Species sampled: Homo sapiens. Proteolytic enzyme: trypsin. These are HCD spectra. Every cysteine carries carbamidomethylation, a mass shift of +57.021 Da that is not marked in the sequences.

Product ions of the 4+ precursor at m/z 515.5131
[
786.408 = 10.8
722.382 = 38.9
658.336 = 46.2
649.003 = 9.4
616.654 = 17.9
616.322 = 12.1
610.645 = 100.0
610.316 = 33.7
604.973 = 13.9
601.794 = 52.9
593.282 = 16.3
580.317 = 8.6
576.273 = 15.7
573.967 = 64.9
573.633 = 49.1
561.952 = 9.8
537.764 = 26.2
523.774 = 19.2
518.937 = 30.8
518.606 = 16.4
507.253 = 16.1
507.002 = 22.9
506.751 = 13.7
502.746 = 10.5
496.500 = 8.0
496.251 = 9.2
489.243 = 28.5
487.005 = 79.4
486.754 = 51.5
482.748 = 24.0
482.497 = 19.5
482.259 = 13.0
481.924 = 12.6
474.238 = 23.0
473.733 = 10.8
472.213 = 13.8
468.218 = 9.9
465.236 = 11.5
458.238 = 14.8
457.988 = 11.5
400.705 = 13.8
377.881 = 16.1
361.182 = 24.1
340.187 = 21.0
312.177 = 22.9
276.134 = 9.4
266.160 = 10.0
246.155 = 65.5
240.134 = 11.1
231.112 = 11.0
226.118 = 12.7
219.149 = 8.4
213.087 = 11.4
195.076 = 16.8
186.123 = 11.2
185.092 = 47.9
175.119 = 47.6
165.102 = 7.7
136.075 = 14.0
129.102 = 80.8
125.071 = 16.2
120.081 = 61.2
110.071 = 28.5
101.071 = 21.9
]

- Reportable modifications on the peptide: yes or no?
  Nope.

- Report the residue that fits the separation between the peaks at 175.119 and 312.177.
  Here the gap is 137.058, a match for histidine (H) with its residue mass of 137.059.

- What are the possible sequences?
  {"DPQFQKLQQWYREHR": "near certain"}

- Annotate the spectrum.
  175.119: y1+, 312.177: y2+, 473.733: y6++, 537.764: y7++, 601.794: y8++, 658.336: y9++, 722.382: y10++, 481.924: y10+++, 786.408: y11++, 573.633: y12+++, 616.322: y13+++, 486.754: y14++++, 213.087: b2+, 593.282: y8-NH3++, 195.076: b2-H2O+, 185.092: a2+, 101.071: immonium Q, 110.071: immonium H, 120.081: immonium F, 136.075: immonium Y, 482.259: y10+++ 13C, 487.005: y14++++ 13C, 573.967: y12+++ 13C, 616.654: y13+++ 13C